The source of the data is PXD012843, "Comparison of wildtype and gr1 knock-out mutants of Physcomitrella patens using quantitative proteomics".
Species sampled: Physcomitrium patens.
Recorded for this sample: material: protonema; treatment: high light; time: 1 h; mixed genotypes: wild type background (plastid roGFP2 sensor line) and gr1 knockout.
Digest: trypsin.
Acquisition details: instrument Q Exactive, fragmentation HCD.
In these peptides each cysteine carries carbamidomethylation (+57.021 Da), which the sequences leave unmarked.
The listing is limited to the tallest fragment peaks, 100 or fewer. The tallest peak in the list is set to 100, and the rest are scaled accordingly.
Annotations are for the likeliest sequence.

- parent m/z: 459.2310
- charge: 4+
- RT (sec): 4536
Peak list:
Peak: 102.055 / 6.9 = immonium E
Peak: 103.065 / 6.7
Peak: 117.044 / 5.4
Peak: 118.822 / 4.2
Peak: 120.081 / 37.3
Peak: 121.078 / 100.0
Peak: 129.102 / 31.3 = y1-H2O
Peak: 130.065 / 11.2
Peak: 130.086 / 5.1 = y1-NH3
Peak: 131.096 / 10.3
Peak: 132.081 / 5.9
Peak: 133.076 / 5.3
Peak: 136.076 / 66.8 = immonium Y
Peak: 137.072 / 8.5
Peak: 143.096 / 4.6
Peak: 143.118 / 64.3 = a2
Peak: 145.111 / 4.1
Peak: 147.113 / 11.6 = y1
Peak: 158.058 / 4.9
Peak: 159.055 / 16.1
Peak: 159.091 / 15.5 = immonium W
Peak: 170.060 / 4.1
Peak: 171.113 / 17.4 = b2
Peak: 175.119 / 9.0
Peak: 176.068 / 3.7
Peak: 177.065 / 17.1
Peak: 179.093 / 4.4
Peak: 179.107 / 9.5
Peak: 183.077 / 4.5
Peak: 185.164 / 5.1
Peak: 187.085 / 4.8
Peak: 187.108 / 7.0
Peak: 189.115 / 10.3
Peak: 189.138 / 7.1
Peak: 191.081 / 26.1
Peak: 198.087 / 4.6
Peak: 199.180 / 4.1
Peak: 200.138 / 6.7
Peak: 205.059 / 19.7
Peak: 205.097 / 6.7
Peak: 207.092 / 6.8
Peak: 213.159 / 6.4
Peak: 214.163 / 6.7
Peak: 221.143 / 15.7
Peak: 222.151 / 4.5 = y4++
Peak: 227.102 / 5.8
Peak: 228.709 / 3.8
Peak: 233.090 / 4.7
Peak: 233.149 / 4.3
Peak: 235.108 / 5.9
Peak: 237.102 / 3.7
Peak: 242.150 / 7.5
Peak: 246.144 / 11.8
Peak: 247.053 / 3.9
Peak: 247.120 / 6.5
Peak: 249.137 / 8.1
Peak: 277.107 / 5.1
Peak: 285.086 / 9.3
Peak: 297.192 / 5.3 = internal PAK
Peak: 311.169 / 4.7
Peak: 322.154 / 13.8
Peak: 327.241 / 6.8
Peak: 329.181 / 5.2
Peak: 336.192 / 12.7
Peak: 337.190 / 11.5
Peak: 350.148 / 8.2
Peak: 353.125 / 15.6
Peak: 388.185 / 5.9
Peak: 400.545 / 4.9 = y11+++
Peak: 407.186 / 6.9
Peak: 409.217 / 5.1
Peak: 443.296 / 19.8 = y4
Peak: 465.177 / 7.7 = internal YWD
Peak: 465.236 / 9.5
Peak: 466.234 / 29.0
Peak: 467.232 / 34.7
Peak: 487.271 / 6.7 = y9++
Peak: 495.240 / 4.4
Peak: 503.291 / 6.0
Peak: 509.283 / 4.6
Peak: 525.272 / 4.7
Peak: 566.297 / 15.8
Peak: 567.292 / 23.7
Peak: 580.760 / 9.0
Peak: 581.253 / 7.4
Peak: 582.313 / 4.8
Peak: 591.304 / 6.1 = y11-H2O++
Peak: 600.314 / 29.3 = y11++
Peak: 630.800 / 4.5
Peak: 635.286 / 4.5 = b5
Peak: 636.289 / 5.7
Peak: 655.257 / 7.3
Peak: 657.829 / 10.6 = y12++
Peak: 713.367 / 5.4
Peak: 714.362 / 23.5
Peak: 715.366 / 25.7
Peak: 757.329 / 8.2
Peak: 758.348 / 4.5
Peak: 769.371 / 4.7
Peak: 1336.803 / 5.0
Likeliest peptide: AVYWDPETGKEDPAKK, good, 90%
Modified residues: none
Monoisotopic mass: 1832.8945 Da
Error: +0.2 ppm
Share of listed intensity explained: 27%
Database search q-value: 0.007
Source protein: Ferredoxin--NADP reductase, chloroplastic (LOC112272760, A0A2K1IXW5)
Protein positions: 187-202
Protein's organism: Physcomitrium patens
Observed mass: 1832.895 Da
Residues the ladder does not order: A1-V2, Y3-W4, P6-E7, T8-D12, P13-K15